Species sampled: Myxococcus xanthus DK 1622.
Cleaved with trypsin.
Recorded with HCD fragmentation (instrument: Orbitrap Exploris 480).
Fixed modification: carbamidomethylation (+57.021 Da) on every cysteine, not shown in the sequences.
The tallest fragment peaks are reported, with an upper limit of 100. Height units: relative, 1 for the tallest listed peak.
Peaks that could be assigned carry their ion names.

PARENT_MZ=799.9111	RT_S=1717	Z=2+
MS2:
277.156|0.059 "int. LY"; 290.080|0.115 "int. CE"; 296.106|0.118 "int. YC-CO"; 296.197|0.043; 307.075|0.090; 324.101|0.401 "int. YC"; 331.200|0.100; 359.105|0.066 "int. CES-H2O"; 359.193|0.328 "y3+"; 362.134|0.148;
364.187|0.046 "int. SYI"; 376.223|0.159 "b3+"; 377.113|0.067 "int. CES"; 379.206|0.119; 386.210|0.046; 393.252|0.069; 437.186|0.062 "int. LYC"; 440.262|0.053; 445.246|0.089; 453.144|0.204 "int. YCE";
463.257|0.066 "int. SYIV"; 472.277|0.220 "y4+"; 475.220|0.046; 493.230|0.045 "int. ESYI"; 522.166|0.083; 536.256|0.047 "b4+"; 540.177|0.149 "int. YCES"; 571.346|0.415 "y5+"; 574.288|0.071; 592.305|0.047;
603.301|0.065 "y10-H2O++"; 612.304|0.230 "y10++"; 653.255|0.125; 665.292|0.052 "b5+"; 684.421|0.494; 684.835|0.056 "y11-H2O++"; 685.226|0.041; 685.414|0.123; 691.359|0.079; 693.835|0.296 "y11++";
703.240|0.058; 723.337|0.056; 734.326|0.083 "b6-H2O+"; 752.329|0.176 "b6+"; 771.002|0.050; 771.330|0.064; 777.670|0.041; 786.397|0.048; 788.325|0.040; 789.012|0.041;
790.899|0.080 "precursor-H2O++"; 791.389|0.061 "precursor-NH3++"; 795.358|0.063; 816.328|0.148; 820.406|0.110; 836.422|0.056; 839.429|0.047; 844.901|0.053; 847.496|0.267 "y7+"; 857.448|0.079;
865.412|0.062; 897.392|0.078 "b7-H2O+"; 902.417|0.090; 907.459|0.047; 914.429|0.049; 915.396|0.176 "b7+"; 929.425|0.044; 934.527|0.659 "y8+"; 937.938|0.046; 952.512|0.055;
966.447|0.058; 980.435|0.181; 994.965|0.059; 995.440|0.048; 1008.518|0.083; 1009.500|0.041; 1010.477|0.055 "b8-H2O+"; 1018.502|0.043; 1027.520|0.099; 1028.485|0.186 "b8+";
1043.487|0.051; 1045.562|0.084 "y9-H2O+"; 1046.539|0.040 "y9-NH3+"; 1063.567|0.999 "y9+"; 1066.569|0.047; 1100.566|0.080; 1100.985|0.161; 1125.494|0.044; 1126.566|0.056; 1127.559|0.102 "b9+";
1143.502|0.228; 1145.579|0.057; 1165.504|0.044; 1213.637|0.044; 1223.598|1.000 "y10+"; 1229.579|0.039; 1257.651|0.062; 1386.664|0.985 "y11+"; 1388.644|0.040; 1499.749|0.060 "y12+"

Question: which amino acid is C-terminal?
Lysine, symbol K.

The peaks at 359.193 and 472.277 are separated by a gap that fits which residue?
The peaks are 113.084 apart, matching leucine or isoleucine (L/I) with residue mass 113.084.

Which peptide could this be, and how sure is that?
* VLYCESYIVLDPK, probability 0.99

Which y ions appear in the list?
y3, y4, y5, y7, y8, y9, y10, y11 and y12.

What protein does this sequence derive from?
DNA-directed RNA polymerase subunit beta' (rpoC, Q1D7U2), residues 138 to 150.